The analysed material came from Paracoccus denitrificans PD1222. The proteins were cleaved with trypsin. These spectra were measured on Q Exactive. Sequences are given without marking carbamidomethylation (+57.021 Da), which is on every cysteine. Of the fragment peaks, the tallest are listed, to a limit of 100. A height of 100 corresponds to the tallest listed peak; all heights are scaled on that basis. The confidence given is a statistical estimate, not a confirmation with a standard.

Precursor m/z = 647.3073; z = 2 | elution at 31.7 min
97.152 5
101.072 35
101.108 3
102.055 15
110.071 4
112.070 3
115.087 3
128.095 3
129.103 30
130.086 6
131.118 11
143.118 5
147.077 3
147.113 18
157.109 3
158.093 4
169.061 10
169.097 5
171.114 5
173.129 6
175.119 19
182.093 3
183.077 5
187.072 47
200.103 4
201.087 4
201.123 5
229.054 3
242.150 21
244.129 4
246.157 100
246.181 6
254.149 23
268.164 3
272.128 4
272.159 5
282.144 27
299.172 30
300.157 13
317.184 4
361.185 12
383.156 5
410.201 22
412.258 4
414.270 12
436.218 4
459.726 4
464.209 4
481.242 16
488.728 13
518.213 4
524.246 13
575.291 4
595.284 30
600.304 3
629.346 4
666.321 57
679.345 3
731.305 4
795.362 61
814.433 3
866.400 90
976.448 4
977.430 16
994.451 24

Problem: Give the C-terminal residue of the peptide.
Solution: R, that is, arginine.

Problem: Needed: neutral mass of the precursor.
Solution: With 1.00728 as the proton mass, (m/z − 1.00728) × 2 = 1292.600 Da.

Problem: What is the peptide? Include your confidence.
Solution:
1) EGLQAEAAYDAR, 0.99

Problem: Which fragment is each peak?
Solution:
* 101.072 = imm. Q
* 102.055 = a1
* 143.118 = int(GL-CO)
* 157.109 = y1-H2O
* 158.093 = y1-NH3
* 169.061 = b2-H2O
* 171.114 = int(GL)
* 175.119 = y1
* 183.077 = int(AE-H2O)
* 187.072 = b2
* 200.103 = int(QA)
* 201.087 = int(AE)
* 242.150 = int(LQ)
* 246.157 = y2
* 272.159 = a3
* 282.144 = b3-H2O
* 299.172 = int(GLQ)
* 300.157 = b3
* 361.185 = y3
* 410.201 = b4-H2O
* 481.242 = b5-H2O
* 488.728 = y9-H2O^2
* 524.246 = y4
* 595.284 = y5
* 666.321 = y6
* 795.362 = y7
* 866.400 = y8
* 976.448 = y9-H2O
* 977.430 = y9-NH3
* 994.451 = y9